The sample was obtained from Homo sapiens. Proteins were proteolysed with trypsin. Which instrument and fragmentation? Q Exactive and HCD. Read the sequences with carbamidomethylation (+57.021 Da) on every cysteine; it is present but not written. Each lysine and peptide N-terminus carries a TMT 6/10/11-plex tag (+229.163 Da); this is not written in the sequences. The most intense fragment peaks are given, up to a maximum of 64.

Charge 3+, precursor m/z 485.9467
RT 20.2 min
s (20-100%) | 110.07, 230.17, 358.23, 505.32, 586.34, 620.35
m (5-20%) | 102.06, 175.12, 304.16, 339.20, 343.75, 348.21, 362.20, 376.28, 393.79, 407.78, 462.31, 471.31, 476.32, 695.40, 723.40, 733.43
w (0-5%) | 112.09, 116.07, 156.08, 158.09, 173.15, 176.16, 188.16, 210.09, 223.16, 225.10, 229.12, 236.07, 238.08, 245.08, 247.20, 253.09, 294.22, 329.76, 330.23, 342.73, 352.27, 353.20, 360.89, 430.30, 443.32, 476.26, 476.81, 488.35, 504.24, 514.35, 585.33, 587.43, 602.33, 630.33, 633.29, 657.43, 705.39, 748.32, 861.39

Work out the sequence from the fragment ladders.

The uncharged mass of the precursor at m/z 485.9467 (3+) is 1454.818 Da.

y series, C-terminal end first, starting from the mass of water plus a proton (19.018):
y1 376.28: +357.26 = K(+229.16)
y2 505.32: +129.04 = E
y3 620.35: +115.03 = D
y4 733.43: +113.08 = L/I
MH+ minus the last y ion: 722.40 = an unassigned stretch

For the b series, read from the N-terminus and start from a proton (1.007):
b1 358.23: +357.22 = Q with the terminal +229.16
b2 471.31: +113.08 = L/I
b3 586.34: +115.03 = D
b4 723.40: +137.06 = H

Matched to QIDHIDEK, 1454.813 Da calc. The mass differences alone cannot distinguish L from I.

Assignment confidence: 99%
Annotated peaks: 102.06 is imm. E, 110.07 is imm. H, 225.10 is internal DH-CO, 229.12 is internal ID, 230.17 is tag ion, 245.08 is internal DE, 253.09 is internal DH, 353.20 is b4-H2O++, 358.23 is b1, 362.20 is b4++, 376.28 is y1, 443.32 is a2, 471.31 is b2, 476.26 is b6++, 505.32 is y2, 586.34 is b3, 620.35 is y3, 695.40 is a4, 705.39 is b4-H2O, 723.40 is b4, 733.43 is y4